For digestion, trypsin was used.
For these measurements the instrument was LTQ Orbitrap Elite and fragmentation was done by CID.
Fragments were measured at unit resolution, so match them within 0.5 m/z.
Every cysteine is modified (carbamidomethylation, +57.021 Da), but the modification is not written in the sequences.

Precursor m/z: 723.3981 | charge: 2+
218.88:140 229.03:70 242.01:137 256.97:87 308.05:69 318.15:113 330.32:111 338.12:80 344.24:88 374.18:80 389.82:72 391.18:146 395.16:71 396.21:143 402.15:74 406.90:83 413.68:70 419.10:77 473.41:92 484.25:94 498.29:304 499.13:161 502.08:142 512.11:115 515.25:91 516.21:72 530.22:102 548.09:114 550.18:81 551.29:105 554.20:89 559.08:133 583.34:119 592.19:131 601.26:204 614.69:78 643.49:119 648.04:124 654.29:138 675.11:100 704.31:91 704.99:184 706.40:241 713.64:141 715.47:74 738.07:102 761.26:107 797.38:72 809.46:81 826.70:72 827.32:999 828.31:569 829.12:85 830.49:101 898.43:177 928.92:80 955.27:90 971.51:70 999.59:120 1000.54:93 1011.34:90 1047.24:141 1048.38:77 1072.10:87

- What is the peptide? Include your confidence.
  SMVETAPSKIQVR
Match confidence: 99%

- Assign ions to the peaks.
    827.32 y7
  828.31 y7 isotope
  498.29 y4-NH3
  601.26 b6-H2O
  898.43 y8
  218.88 b2
  999.59 y9
  643.49 y5
  548.09 b5
  318.15 b3
  530.22 b5-H2O
  1000.54 y9 isotope
  515.25 y4
  256.97 y2-NH3
  419.10 a4
  402.15 y3

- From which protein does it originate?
  Phosphate import ATP-binding protein PstB (pstB, P0AAH2), residues 2 to 14.

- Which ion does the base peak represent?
  The peak at m/z 827.32 is assigned to y7, which represents the last 7 residues (PSKIQVR), charge 1+.

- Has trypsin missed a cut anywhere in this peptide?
  Yes, 1: after K9.